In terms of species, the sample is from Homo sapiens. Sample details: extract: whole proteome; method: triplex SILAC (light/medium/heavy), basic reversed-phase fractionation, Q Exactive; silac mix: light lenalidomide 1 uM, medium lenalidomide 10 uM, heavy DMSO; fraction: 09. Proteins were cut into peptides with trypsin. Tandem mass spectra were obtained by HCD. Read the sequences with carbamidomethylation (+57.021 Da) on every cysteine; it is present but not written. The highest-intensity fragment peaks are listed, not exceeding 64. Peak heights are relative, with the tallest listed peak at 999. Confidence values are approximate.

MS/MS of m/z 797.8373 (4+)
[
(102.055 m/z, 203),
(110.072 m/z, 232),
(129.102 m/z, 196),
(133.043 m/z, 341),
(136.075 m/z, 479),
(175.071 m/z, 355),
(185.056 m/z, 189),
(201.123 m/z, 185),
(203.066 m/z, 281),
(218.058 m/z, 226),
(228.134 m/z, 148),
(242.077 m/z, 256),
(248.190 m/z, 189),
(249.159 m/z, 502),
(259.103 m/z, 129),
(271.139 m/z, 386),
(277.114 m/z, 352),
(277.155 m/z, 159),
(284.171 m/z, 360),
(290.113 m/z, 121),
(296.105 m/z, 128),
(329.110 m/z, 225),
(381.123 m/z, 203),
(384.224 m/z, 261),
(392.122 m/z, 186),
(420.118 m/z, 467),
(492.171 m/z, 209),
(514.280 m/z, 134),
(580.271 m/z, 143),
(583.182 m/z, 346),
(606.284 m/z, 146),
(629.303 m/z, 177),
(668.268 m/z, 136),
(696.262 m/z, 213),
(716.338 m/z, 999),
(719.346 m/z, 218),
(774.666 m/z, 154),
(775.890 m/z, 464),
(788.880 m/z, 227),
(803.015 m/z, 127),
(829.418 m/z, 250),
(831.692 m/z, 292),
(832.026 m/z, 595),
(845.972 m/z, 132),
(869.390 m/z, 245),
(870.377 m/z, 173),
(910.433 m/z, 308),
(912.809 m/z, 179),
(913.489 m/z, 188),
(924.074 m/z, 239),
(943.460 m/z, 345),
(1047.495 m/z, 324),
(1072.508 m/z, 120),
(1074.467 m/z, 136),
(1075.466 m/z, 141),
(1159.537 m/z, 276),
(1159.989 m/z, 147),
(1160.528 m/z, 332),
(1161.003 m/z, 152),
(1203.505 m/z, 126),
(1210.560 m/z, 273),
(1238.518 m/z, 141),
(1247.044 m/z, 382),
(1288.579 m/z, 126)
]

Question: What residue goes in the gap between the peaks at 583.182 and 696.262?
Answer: Between the peaks lies a gap of 113.080, matching leucine or isoleucine (L/I), for which the residue mass is 113.084.

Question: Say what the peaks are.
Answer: 102.055: imm. E, 110.072: imm. H, 129.102: y1-H2O+, 133.043: imm. C(cam), 136.075: imm. Y, 175.071: a2+, 185.056: b2-H2O+, 201.123: internal-IS, 203.066: b2+, 218.058: internal-GC, 228.134: internal-NL, 242.077: b3-H2O+, 249.159: internal-YI-CO, 259.103: internal-SGN, 277.155: internal-YI, 284.171: y2+, 381.123: internal-GCY, 392.122: a4+, 420.118: b4+, 514.280: y4+, 580.271: y10++, 583.182: b5+, 629.303: y5+, 668.268: a6+, 696.262: b6+, 716.338: y6+, 829.418: y7+, 831.692: y23+++, 832.026: y23+++ 13C, 869.390: y24+++, 943.460: y8+, 1072.508: y9+, 1074.467: y19++, 1159.537: y10+, 1159.989: y21++, 1203.505: y22++, 1238.518: y23-NH3++, 1247.044: y23++, 1288.579: y11+

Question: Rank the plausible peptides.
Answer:
- DSGCYISSGNSDN[Deamidated]GKEDLESENLSDMVHK [0.95]

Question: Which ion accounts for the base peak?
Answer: The peak at m/z 716.338 is the ion y6+, which here means the last 6 residues (SDMVHK), charge 1+.